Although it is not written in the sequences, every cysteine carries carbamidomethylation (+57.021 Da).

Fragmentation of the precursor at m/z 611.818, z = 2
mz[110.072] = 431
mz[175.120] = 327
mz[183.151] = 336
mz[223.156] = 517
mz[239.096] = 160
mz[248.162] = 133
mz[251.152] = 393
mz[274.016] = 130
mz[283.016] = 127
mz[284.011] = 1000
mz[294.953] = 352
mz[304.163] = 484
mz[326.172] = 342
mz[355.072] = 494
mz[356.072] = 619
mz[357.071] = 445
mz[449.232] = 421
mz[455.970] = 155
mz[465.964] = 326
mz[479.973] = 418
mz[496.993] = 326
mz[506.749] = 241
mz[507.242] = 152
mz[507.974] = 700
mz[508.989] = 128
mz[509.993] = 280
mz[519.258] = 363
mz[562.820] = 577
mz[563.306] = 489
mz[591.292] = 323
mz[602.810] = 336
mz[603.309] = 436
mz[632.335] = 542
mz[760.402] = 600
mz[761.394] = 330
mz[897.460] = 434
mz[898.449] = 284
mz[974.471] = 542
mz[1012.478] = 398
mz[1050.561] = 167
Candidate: PLDHQITNER
Confidence: 99%
Other candidates: none
Formula: C51H83N17O18; Calculated mass: 1221.6102 Da; Share of listed intensity explained: 39%; Backbone bonds with an ion: 7 of 9; Stretches of unproven order: P1-L2, T7-N8
Annotated peaks:
y6 760.40
y5 632.34
y2 304.16
p-NH3++ 603.31
y7 897.46
imm. H 110.07
y7++ 449.23
y8 1012.48
y4 519.26
b3 326.17
p-H2O++ 602.81
a2 183.15
y1 175.12
b5 591.29
y8++ 506.75

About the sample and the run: The sample material stems from Homo sapiens. Peptides were fragmented with HCD.